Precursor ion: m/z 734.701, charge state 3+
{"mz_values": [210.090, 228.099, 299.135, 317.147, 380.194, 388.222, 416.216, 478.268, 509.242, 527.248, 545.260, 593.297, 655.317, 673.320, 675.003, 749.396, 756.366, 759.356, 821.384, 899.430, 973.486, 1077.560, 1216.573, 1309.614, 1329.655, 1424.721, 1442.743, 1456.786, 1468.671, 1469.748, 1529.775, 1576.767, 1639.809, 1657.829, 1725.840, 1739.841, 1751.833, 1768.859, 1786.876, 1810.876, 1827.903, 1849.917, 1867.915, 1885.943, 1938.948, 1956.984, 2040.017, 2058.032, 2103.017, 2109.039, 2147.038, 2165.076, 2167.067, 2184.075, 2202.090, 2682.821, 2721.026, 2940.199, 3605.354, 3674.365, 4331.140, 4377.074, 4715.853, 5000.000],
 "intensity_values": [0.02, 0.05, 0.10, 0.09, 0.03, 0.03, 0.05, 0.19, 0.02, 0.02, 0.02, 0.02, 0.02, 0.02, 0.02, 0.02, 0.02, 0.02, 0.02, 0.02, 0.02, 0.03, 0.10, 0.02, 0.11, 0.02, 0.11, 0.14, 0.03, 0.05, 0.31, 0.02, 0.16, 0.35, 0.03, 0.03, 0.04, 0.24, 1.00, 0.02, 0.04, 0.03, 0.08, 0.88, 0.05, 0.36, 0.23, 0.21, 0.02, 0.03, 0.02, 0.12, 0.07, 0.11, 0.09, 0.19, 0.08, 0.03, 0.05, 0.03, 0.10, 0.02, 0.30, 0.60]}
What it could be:
1) GSTAVEQSLIENSHRDPAYK: 0.99
Elemental formula: C93H148N28O34 | Share of listed intensity explained: 65% | Bond coverage: 13 of 19 | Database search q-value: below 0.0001 | Observed mass: 2201.081 Da | Residues whose order the peaks leave open: G1-S2, E11-N12, S13-H14, P17-K20
Ion assignments: 228.099 = b(3)-H2O, 299.135 = b(4)-H2O, 317.147 = b(4), 388.222 = a(5), 416.216 = b(5), 478.268 = y(4), 527.248 = b(6)-H2O, 545.260 = b(6), 593.297 = y(5), 673.320 = b(7), 749.396 = y(6), 973.486 = y(8), 1216.573 = y(10), 1329.655 = y(11), 1424.721 = y(12)-H2O, 1442.743 = y(12), 1529.775 = y(13), 1639.809 = y(14)-H2O, 1657.829 = y(14), 1768.859 = y(15)-H2O, 1786.876 = y(15), 1885.943 = y(16), 1956.984 = y(17), 2040.017 = y(18)-H2O, 2058.032 = y(18), 2202.090 = precursor

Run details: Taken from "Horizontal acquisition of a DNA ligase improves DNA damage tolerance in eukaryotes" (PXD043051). Organism of origin: Adineta vaga. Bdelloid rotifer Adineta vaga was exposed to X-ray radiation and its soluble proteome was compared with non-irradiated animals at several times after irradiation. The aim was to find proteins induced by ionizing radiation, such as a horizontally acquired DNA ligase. Soluble protein extraction by Dounce lysis, dialysis, FASP tryptic digestion, nanoUHPLC (C18 25 cm) on timsTOF Pro (Bruker) nanoLC-MS/MS. Sample details: material: whole animal soluble protein extract. The proteins were cleaved with trypsin. Spectra from timsTOF Pro.